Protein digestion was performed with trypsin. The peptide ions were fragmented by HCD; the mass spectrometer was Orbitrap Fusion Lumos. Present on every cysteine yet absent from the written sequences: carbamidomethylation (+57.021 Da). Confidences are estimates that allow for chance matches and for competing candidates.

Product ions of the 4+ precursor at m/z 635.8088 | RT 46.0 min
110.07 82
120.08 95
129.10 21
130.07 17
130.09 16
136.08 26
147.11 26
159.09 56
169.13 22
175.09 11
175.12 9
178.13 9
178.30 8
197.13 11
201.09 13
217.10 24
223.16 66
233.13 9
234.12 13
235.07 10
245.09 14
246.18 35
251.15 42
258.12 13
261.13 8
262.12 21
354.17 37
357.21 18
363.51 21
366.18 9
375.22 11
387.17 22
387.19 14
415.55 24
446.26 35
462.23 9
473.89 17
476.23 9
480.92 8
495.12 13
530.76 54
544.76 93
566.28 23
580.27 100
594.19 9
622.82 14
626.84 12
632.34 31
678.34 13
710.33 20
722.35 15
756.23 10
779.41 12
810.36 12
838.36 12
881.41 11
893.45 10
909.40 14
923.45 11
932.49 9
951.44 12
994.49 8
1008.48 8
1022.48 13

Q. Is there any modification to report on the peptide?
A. Yes. Modification(s): oxidation on M11.

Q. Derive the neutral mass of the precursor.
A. Subtract 1.00728 from the m/z and multiply the result by 4: 2539.206 Da.

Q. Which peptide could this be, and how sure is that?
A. HIDENRWHAIM(ox)IDNFWAEVK (prob. 0.99)

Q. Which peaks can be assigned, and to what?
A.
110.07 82 immonium H
120.08 95 immonium F
129.10 21 y1-H2O
130.07 17 unknown
130.09 16 y1-NH3
136.08 26 unknown
147.11 26 y1
159.09 56 immonium W
169.13 22 unknown
175.09 11 unknown
175.12 9 unknown
178.13 9 unknown
178.30 8 unknown
197.13 11 unknown
201.09 13 int. AE
217.10 24 unknown
223.16 66 a2
233.13 9 int. IM(ox)-CO
234.12 13 int. NF-CO
235.07 10 unknown
245.09 14 unknown
246.18 35 y2
251.15 42 b2
258.12 13 int. WA
261.13 8 int. IM(ox)
262.12 21 int. NF
354.17 37 unknown
357.21 18 y3-H2O
363.51 21 b8+++
366.18 9 b3
375.22 11 y3
387.17 22 int. WAE
387.19 14 b9+++
415.55 24 unknown
446.26 35 y4
462.23 9 unknown
473.89 17 b11+++
476.23 9 b7++
480.92 8 unknown
495.12 13 unknown
530.76 54 unknown
544.76 93 b8++
566.28 23 unknown
580.27 100 b9++
594.19 9 unknown
622.82 14 unknown
626.84 12 unknown
632.34 31 y5
678.34 13 unknown
710.33 20 b11++
722.35 15 unknown
756.23 10 unknown
779.41 12 y6
810.36 12 unknown
838.36 12 unknown
881.41 11 b14++
893.45 10 y7
909.40 14 unknown
923.45 11 a7
932.49 9 unknown
951.44 12 b7
994.49 8 unknown
1008.48 8 y8
1022.48 13 unknown

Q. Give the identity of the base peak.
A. The signal at m/z 580.27 corresponds to b9++, namely the first 9 residues (HIDENRWHA), charge 2+.